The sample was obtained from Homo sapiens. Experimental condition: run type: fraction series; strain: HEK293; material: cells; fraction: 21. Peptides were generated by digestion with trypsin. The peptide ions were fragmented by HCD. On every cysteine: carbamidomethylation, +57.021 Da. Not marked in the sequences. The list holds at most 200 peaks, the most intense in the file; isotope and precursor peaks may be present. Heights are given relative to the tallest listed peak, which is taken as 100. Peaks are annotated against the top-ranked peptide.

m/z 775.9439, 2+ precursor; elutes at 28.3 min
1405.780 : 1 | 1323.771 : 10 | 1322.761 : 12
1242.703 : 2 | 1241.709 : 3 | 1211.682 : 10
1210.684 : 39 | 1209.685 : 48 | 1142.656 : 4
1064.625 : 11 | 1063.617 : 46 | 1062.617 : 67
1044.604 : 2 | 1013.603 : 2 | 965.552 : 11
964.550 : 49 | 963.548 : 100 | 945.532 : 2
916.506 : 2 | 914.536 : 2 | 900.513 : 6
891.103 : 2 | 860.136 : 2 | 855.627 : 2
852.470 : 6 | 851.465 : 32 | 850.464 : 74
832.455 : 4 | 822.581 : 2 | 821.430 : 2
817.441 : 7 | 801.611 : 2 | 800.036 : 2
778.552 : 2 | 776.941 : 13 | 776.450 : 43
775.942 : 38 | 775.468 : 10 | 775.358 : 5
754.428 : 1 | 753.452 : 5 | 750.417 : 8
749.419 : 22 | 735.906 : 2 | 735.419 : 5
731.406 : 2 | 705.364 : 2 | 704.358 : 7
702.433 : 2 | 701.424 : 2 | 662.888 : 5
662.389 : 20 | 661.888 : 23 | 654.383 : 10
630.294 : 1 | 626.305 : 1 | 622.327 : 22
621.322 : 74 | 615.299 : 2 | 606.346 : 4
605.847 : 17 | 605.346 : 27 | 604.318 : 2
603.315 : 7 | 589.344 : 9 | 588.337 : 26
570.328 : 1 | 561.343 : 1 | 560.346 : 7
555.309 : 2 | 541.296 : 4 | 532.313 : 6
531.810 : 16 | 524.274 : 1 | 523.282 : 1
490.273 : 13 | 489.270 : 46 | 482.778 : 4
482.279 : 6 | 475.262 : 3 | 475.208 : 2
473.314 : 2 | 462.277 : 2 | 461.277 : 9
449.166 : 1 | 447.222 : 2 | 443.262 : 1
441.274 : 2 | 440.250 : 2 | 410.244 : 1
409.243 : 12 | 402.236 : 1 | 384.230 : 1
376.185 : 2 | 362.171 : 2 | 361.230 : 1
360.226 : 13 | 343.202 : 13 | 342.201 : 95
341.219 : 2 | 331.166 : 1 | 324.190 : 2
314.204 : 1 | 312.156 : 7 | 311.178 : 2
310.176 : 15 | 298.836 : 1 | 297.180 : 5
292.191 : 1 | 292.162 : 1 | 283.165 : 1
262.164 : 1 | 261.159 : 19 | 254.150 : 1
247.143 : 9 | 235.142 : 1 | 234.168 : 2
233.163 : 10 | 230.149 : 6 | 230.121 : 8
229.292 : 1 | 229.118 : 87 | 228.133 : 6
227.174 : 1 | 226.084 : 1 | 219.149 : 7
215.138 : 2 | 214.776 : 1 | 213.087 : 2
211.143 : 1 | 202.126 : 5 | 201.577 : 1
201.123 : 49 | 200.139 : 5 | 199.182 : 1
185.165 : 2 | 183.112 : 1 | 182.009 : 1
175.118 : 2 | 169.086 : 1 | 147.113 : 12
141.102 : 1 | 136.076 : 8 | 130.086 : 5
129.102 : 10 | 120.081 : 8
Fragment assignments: 147.113 y1; 310.176 y2; 409.243 y3; 524.274 y4; 621.322 y5; 749.419 y6; 850.464 y7; 963.548 y8; 482.279 y8(2+); 1062.617 y9; 531.810 y9(2+); 1209.685 y10; 605.346 y10(2+); 1322.761 y11; 661.888 y11(2+); 229.118 b2; 342.201 b3; 489.270 b4; 588.337 b5; 701.424 b6; 1241.709 b11; 129.102 y1-H2O; 130.086 y1-NH3; 603.315 y5-H2O; 731.406 y6-H2O; 832.455 y7-H2O; 945.532 y8-H2O; 1044.604 y9-H2O; 324.190 b3-H2O; 570.328 b5-H2O; 201.123 a2; 314.204 a3; 461.277 a4; 560.346 a5; 775.942 prec(2+); 199.182 internal-IL-CO; 213.087 internal-PD; 215.138 internal-IT; 219.149 internal-FV-CO; 227.174 internal-IL; 230.149 internal-TK; 233.163 internal-LF-CO; 247.143 internal-FV; 261.159 internal-LF; 312.156 internal-PDV; 360.226 internal-LFV; 440.250 internal-KPDV; 473.314 internal-ILFV; 120.081 Imm-F; 136.076 Imm-Y; 202.126 a2+i; 230.121 b2+i; 234.168 internal-LF-CO+i; 262.164 internal-LF+i; 311.178 y2+i; 343.202 b3+i; 361.230 internal-LFV+i; 410.244 y3+i; 462.277 a4+i; 482.778 y8(2+)+i; 490.273 b4+i; 532.313 y9(2+)+i; 589.344 b5+i; 604.318 y5-H2O+i; 605.847 y10(2+)+i; 606.346 y10(2+)+2i; 622.327 y5+i; 662.389 y11(2+)+i; 662.888 y11(2+)+2i; 750.417 y6+i; 776.450 prec(2+)+i; 851.465 y7+i; 852.470 y7+2i; 964.550 y8+i; 965.552 y8+2i; 1063.617 y9+i; 1064.625 y9+2i; 1210.684 y10+i; 1211.682 y10+2i; 1242.703 b11+i; 1323.771 y11+i
Peptide candidates: {"N(deam)ILFVITKPDVYK": 0.99}
Elemental formula: C75H119N15O20
Precursor error: -1.5 ppm
Cleavages seen: 11 of 12
Precursor neutral mass: 1549.873 Da